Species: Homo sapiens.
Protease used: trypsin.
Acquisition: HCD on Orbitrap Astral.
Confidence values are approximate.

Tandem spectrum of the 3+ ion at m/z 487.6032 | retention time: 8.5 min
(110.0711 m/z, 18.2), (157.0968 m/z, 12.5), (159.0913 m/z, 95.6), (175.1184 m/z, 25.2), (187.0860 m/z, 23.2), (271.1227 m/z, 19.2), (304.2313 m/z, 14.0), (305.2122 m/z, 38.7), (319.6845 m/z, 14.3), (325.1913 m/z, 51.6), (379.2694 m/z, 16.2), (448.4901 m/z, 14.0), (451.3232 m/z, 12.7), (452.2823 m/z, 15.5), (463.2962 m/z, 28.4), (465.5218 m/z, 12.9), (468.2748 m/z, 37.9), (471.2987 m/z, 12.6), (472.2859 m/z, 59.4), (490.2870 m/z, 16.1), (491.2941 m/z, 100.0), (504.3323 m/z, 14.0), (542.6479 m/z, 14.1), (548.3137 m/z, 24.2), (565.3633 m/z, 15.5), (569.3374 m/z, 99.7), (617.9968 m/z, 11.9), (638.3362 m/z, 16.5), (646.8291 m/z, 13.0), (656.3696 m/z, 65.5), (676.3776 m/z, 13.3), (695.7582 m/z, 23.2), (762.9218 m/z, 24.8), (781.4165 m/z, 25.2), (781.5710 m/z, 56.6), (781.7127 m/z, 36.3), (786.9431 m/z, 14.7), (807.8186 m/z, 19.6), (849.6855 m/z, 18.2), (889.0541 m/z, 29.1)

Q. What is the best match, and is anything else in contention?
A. (+304.21)-WWQSPPLSR (confidence 99%)

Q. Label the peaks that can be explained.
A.
175.12,y1
472.29,y4
569.34,y5
656.37,y6
491.29,b1
319.68,y6-H2O++
463.30,a1
159.09,immonium W
305.21,intact tag

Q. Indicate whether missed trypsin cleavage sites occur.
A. The peptide contains none.

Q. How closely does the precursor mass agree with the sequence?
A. From the calculated m/z, 487.6038, an error of -1.3 ppm follows.

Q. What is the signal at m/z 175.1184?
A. Assignment for m/z 175.1184: y1, i.e. the last residue (R), charge 1+.

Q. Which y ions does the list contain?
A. y1, y4, y5 and y6.